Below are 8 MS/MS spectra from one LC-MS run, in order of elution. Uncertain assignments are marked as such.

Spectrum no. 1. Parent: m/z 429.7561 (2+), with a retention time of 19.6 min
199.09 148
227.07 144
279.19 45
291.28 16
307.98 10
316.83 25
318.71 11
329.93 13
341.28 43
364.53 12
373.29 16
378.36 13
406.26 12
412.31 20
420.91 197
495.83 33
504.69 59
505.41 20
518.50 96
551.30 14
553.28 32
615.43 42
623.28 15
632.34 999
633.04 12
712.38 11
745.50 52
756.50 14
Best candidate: LLNGGLGSK
Conf.: 0.90
Matched intensity: 82% | Neutral mass: 857.498 Da
Marked peaks:
a2	199.09
b2	227.07
y7++	316.83
b3	341.28
precursor-H2O++	420.91
y6	518.50
y7-NH3	615.43
y7	632.34
y8	745.50

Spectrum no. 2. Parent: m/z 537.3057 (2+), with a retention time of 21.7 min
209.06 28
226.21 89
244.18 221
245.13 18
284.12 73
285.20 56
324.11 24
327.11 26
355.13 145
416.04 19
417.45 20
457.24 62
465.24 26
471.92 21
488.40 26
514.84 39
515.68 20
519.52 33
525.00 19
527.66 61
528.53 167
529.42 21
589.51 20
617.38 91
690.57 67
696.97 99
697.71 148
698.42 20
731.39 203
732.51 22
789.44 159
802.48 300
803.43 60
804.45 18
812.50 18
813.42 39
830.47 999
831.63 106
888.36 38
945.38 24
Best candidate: RLFAENVPK
Conf.: 0.85
Matched intensity: 64% | Protein's organism: Acetobacterium wieringae | Neutral mass: 1072.597 Da
Marked peaks:
y2-H2O	226.21
y2	244.18
y4	457.24
b4	488.40
precursor-H2O++	528.53
b5	617.38
b6	731.39
b6 iso1	732.51
a7	802.48
b7-H2O	812.50
b7-NH3	813.42
b7	830.47
b7 iso1	831.63

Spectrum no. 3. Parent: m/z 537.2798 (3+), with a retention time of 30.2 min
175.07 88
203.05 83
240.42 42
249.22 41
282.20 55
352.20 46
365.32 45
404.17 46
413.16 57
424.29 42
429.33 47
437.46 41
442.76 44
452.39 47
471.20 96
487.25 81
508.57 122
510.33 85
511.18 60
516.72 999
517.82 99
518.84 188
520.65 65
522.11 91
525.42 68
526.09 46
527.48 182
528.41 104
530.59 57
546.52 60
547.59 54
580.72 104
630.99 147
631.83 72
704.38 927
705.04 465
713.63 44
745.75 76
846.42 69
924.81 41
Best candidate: TTFTADVMPETLKR
Conf.: 0.90
Matched intensity: 30% | Protein's organism: Anaerotignum neopropionicum | Neutral mass: 1608.818 Da
Marked peaks:
y1	175.07
b2	203.05
y8++	487.25
b5	522.11
y10++	580.72
y11++	630.99
y12++	704.38

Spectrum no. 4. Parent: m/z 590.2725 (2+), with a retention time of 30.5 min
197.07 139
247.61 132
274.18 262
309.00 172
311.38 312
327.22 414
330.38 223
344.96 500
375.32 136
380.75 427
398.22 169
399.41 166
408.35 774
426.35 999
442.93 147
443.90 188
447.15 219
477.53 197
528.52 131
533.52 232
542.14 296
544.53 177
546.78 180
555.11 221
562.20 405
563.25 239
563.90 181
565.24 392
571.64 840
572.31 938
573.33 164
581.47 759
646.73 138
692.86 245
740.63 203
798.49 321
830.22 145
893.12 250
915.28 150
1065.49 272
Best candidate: no reliable match
Neutral mass: 1178.530 Da

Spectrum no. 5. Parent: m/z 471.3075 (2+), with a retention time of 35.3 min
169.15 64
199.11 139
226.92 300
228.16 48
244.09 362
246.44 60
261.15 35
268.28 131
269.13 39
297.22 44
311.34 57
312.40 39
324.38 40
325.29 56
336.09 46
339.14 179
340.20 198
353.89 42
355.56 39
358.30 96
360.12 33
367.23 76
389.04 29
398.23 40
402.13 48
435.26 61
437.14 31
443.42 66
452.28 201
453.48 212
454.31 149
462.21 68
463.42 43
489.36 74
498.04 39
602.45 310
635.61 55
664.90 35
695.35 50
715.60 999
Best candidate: LILLQDVK
Conf.: 0.70
Neutral mass: 940.600 Da
Marked peaks:
a2	199.11
b2	226.92
y2	246.44
b3	340.20
y6++	358.30
b4	453.48
y4	489.36
y5	602.45
y6	715.60

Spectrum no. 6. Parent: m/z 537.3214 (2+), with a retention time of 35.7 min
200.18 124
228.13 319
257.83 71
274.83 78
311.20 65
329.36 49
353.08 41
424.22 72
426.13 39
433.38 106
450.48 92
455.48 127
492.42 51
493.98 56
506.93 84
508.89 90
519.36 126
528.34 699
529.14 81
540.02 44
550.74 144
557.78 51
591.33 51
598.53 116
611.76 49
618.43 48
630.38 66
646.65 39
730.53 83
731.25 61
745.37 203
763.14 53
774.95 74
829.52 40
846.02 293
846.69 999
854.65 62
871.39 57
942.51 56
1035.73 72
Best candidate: not identified
Neutral mass: 1072.628 Da

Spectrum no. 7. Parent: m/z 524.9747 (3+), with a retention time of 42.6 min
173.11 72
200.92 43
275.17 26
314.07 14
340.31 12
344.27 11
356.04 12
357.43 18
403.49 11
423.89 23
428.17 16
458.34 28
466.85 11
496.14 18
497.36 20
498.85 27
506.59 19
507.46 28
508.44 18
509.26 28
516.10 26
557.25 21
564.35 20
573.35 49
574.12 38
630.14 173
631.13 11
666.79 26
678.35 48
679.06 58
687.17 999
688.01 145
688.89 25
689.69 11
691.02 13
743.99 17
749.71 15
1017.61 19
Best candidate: SLNLEPVFLGIDKK
Conf.: 0.85
Matched intensity: 69% | Protein's organism: Anaerotignum neopropionicum | Neutral mass: 1571.902 Da
Marked peaks:
a2	173.11
b2	200.92
y2	275.17
y12+++	458.34
b9++	507.46
y9++	509.26
b5	557.25
y10-H2O++	564.35
y10++	573.35
y11++	630.14
y12++	687.17

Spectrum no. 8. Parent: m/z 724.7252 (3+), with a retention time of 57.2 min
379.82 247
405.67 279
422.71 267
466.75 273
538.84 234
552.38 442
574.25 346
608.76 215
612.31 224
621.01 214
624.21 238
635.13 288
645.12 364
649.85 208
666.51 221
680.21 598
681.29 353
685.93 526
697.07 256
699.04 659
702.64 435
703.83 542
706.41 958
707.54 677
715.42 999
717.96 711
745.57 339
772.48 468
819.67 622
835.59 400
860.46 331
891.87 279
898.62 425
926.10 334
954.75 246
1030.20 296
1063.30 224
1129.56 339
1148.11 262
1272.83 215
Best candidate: no confident match
Neutral mass: 2171.154 Da

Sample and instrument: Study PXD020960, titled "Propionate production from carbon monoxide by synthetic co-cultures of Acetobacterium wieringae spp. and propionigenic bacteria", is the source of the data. The study covers Acetobacterium wieringae and Anaerotignum neopropionicum DSM 3847. Conditions of this sample: strain: Acetobacterium wieringae strain JM + Anaerotignum neopropionicum DSM 3847; material: cell pellet; treatment: carbon monoxide with 20 mM acetate; medium: basal medium with 1 mM formate, 0.1 g/L yeast extract, 20 mM acetate, CO/N2/CO2 (50:30:20) headspace; time: day 15; extract: SDS lysate, in-gel trypsin digest; fraction: gel slice 3. The digest was prepared with trypsin. The measurements used LTQ Orbitrap as the mass spectrometer and CID for fragmentation. Fragment m/z values are accurate only to about 0.5.